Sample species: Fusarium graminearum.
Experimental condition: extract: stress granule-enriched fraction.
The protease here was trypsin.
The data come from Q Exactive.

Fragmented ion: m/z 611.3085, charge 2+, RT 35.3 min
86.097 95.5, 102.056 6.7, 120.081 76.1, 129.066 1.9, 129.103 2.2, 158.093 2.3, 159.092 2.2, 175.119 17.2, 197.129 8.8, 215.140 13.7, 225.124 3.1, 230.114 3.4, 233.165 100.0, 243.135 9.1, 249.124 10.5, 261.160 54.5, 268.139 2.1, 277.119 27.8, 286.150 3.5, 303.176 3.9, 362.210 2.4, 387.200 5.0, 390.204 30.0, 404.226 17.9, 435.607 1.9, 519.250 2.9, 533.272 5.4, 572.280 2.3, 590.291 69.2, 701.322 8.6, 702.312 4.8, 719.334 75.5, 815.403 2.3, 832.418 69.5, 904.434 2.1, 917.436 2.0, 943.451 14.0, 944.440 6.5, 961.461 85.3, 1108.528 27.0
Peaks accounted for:
86.10	imm(L/I)
102.06	imm(E)
120.08	imm(F)
158.09	y1-NH3
175.12	y1
215.14	EI-CO internal
225.12	EI-H2O internal
230.11	TQ internal
233.17	a2
243.14	EI internal
249.12	FE-CO internal
261.16	b2
277.12	FE internal
286.15	y2-NH3
303.18	y2
362.21	a3
387.20	y3-NH3
390.20	b3
404.23	y3
519.25	FEIE internal
533.27	y4
572.28	y5-H2O
590.29	y5
701.32	y6-H2O
702.31	y6-NH3
719.33	y6
832.42	y7
943.45	y8-H2O
944.44	y8-NH3
961.46	y8
1108.53	y9
Best match: IFEIEGETQR
How sure: firm
PTMs: none
Molecular formula: C53H84N14O19
Theoretical neutral mass: 1220.6037 Da
Error: -1.0 ppm
Source protein: Protein transport protein SEC13 (FUG_LOCUS306136, A0A4E9E917)
Neutral mass: 1220.602 Da